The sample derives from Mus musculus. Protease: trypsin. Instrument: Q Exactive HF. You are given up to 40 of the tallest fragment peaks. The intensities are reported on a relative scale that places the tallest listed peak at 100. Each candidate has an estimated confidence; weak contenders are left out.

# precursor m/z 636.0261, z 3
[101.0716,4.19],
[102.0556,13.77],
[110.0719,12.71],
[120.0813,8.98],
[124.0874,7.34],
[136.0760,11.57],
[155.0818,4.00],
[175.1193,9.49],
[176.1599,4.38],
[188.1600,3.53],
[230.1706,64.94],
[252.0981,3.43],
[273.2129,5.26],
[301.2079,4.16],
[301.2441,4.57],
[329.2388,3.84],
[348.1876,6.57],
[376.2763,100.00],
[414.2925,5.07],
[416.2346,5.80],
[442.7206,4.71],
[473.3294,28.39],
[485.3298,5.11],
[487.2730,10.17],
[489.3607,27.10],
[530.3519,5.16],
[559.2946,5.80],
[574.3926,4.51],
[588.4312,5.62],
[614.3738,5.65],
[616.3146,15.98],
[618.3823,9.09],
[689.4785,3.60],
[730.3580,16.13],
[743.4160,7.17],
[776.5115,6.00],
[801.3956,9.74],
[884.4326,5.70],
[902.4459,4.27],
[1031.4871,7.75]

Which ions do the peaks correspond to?
ion	m/z
y1	376.2763
y2	489.3607
y3	588.4312
y4	689.4785
y5	776.5115
b2	416.2346
b3	487.2730
b4	616.3146
b5	730.3580
b6	801.3956
b7	902.4459
b8	1031.4871
b7-H2O	884.4326
immonium E	102.0556
whole tag	230.1706

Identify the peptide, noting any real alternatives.
1. (tmt)-GEAENATEVSTVLK(tmt), probability 0.99

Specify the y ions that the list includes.
y1, y2, y3, y4 and y5.

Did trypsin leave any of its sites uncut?
The peptide contains none.

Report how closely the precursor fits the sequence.
Calculated m/z 636.0226 implies an error of +5.5 ppm.

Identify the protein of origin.
Serine/threonine-protein kinase N1 (Pkn1, P70268), residues 386 to 399.